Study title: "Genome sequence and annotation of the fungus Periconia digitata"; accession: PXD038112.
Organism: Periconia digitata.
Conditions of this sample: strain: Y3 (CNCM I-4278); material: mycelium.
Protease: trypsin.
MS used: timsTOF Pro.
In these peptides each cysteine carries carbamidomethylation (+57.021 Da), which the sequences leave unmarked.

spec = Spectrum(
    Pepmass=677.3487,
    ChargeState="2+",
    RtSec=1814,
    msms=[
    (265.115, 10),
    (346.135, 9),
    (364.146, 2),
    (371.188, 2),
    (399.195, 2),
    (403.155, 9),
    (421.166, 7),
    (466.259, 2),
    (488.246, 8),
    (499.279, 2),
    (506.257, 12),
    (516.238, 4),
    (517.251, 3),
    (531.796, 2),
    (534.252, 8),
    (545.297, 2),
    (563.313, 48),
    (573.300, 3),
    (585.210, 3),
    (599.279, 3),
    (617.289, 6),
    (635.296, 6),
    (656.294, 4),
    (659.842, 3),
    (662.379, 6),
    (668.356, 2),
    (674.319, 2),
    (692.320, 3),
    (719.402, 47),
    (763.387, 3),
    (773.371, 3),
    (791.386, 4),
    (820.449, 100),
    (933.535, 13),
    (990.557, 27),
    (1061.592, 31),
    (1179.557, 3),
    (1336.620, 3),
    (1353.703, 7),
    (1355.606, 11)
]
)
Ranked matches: {"EYAGITGVPAFTK": 0.99}
Formula: C63H96N14O19; Theoretical neutral mass: 1352.6976 Da; From protein: Aspartate aminotransferase (PDIGIT_LOCUS1041, A0A9W4U2J4); Residues: 92-104; Order taken from the database: E1-Y2, A10-K13
Fragment ions: y4 (466.26), y5 (563.31), y6 (662.38), y7 (719.40), y8 (820.45), y9 (933.54), y10 (990.56), y11 (1061.59), b3 (364.15), b4 (421.17), b5 (534.25), b6 (635.30), b7 (692.32), b8 (791.39), y5-H2O (545.30), b3-H2O (346.14), b4-H2O (403.16), b5-H2O (516.24), b6-H2O (617.29), b7-H2O (674.32), b8-H2O (773.37), a2 (265.12), a5 (506.26), a8 (763.39), p-H2O++ (668.36)